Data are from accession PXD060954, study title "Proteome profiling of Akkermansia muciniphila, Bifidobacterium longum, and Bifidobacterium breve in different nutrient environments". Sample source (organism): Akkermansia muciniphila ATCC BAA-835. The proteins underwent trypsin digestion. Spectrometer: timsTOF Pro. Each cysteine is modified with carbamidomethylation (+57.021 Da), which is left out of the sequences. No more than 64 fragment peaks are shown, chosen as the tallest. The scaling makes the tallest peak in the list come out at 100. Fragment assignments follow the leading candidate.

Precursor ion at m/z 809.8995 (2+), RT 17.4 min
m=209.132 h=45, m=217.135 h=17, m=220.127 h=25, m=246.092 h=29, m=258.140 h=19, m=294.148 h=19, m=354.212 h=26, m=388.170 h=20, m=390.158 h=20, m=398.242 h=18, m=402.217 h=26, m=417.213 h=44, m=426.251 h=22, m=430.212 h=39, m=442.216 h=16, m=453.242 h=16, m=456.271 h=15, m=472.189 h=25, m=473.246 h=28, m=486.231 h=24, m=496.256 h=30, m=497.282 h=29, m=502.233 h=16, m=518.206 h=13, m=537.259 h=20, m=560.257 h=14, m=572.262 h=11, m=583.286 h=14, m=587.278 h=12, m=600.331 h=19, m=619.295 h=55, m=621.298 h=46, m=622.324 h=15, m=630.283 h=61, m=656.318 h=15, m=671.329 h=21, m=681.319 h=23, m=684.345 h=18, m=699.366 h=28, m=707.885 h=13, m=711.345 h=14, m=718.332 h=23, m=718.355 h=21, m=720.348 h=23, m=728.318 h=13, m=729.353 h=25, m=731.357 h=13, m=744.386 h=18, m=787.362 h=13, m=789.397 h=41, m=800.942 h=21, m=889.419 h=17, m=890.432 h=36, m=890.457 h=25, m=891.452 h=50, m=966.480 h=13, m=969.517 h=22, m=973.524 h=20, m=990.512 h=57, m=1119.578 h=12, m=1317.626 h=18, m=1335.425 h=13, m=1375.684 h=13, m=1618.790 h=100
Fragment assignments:
y5+: 619.295
y6+: 718.355
y7+: 789.397
y8+: 890.457
y15++: 744.386
b5+: 430.212
b7+: 630.283
b8+: 729.353
y2-H2O+: 258.140
b8-H2O+: 711.345
a2+: 217.135
a5+: 402.217
p+: 1618.790
Sequence: MLGGAAEVTAVDLDEK - probable
PTMs: none; Molecular formula: C68H115N17O26S; Error: -4.7 ppm; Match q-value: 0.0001; Protein match: PUA domain containing protein (Amuc_1818, B2UN25); Position in protein: 279-294